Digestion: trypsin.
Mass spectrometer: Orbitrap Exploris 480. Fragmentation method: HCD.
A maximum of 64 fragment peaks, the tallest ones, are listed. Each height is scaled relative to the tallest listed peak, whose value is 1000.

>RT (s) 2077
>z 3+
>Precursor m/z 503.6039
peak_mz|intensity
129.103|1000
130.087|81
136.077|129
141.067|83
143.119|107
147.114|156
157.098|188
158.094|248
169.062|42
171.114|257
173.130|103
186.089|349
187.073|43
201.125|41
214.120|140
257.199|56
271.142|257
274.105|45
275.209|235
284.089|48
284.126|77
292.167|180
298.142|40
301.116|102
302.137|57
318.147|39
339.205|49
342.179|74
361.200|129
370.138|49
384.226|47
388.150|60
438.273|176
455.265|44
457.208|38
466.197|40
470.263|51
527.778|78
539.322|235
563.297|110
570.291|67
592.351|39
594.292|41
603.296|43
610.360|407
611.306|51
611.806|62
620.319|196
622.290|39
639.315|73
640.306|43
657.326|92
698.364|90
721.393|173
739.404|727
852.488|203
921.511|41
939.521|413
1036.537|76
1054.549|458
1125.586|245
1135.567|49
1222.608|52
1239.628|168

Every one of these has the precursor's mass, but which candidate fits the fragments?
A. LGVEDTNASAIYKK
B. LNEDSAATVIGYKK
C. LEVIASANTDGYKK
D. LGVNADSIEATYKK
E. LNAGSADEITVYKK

LGVNADSIEATYKK, choice D. Per candidate, the matched b and y ions number 7 for A, 4 for B, 4 for C, 21 for D and 4 for E.

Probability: 99%
Ion assignments: 129.103 [y_1-18] | 739.404 [y_6] | 1054.549 [y_9] | 939.521 [y_8] | 610.360 [y_5] | 186.089 [internal NA] | 271.142 [internal GVN] | 171.114 [b_2] | 158.094 [internal NA-28] | 1125.586 [y_10] | 275.209 [y_2] | 539.322 [y_4] | 852.488 [y_7] | 620.319 [y_11^2] | 157.098 [internal GV] | 292.167 [internal YK] | 438.273 [y_3] | 721.393 [y_6-18] | 1239.628 [y_11] | 147.114 [y_1] | 214.120 [internal VN] | 136.077 [Imm-Y] | 361.200 [y_6-18^2] | 563.297 [y_10^2] | 143.119 [a_2] | 173.130 [internal SI-28] | 301.116 [internal NAD] | 657.326 [b_7] | 698.364 [y_13^2] | 130.087 [y_1-17] | 527.778 [y_9^2] | 284.126 [internal EAT-18] | 1036.537 [y_9-18] | 342.179 [internal GVNA] | 639.315 [b_7-18] | 570.291 [b_6] | 611.806 [y_11-17^2] | 388.150 [internal NADS] | 302.137 [internal EAT] | 257.199 [y_2-18] | 1222.608 [y_11-17] | 470.263 [y_8^2] | 384.226 [b_4] | 274.105 [internal ADS] | 455.265 [b_5] | 187.073 [internal AD] | 921.511 [y_8-18] | 201.125 [internal SI] | 592.351 [y_5-18]